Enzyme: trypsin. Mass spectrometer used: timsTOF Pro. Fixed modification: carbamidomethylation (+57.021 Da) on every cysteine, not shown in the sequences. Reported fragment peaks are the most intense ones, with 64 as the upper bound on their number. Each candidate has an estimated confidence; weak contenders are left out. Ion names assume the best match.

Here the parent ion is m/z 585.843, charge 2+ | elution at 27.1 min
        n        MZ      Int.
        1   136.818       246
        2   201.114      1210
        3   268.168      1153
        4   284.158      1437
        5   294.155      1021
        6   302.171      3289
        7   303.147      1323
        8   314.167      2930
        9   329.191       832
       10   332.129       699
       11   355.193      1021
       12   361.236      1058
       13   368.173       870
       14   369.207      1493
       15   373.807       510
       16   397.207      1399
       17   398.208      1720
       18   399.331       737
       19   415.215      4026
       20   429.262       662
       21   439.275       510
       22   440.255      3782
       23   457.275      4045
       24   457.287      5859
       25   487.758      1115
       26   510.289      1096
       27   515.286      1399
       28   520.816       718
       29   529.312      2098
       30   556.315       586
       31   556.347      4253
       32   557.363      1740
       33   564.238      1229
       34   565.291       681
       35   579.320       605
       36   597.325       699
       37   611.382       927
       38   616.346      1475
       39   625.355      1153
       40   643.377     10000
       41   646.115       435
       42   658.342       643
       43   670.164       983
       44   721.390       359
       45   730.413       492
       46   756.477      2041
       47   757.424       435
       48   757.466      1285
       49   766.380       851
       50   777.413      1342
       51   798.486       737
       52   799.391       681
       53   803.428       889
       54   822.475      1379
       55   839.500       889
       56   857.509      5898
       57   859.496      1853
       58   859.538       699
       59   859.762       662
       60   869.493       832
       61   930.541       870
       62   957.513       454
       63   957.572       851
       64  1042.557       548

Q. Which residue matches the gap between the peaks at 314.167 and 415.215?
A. The step is 101.048; threonine (T) has residue mass 101.048 and matches it.

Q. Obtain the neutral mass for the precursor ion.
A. 1169.671 Da, which is the difference m/z − 1.00728 multiplied by 2.

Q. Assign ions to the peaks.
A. 457.287: y4, 556.347: y5, 643.377: y6, 756.477: y7, 857.509: y8, 429.262: y8^2+, 529.312: y10^2+, 314.167: b3, 415.215: b4, 439.275: y4-H2O, 440.255: y4-NH3, 839.500: y8-H2O, 520.816: y10-NH3^2+, 397.207: b4-H2O, 510.289: b5-H2O, 597.325: b6-H2O, 284.158: SVP internal

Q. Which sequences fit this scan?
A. [+42.0106]-ATVTLSVPGRK (confidence 0.99)

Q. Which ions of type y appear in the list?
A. y4, y5, y6, y7, y8 and y10.